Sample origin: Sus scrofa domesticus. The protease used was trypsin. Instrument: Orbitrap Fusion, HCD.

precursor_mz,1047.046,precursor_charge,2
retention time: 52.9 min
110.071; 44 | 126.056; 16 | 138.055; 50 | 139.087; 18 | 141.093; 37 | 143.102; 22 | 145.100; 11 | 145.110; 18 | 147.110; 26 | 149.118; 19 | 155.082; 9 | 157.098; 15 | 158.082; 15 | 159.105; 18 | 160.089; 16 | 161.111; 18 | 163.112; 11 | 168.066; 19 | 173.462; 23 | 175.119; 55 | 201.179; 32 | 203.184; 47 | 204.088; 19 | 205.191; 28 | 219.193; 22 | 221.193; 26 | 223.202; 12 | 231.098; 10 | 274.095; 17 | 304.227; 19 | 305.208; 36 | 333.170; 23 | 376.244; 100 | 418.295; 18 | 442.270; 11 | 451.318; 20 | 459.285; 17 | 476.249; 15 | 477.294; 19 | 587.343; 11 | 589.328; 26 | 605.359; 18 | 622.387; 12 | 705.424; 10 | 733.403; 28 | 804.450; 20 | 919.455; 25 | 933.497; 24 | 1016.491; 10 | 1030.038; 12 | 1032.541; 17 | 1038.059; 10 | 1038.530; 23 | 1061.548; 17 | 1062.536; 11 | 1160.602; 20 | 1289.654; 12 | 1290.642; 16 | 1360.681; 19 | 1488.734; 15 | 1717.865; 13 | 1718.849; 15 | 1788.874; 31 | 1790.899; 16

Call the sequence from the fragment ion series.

Precursor: m/z 1047.046; charge: 2+; neutral mass: 2092.077 Da.

From the C-terminus, the y series, with water plus one proton (19.018) as its origin:
y1 175.119: +156.101 = R
y ion 476.249: +301.130 = a gap, left open
y ion 589.328: +113.079 = L/I
y ion 919.455: +330.127 = a gap, left open
y ion 1032.541: +113.086 = L/I
y ion 1160.602: +128.061 = Q
y ion 1289.654: +129.052 = E
y ion 1360.681: +71.027 = A
y ion 1488.734: +128.053 = Q
Last y ion to MH+: 604.35 = a gap, left open

Reading the b ions from the N-terminus, with a proton (1.007) as the start:
b1 376.244: +375.237 = A with the terminal +304.21
b2 477.294: +101.050 = T
b3 605.359: +128.065 = Q
b4 733.403: +128.044 = Q
b5 804.450: +71.047 = A
b6 933.497: +129.047 = E
b7 1061.548: +128.051 = Q

The steps fix [iTRAQ8plex]-ATQQAEQL[330.127]L[301.130]R, where a mass stands for residues that they leave open. Read L as L or I.

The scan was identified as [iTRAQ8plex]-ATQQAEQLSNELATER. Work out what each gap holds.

- SNE: calculated 330.118, observed 330.127
- ATE: calculated 301.127, observed 301.130
Peptide mass: 2092.070 Da (calculated).

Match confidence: 99%
Assignments:
y1	175.119
b1	376.244
b2-18	459.285
y4	476.249
b2	477.294
b3-18	587.343
y5	589.328
b3	605.359
a4	705.424
b4	733.403
b5	804.450
y8	919.455
b6	933.497
y9	1032.541
precursor-17^2	1038.530
b7	1061.548
y10	1160.602
y11	1289.654
y12	1360.681
y13	1488.734
y15	1717.865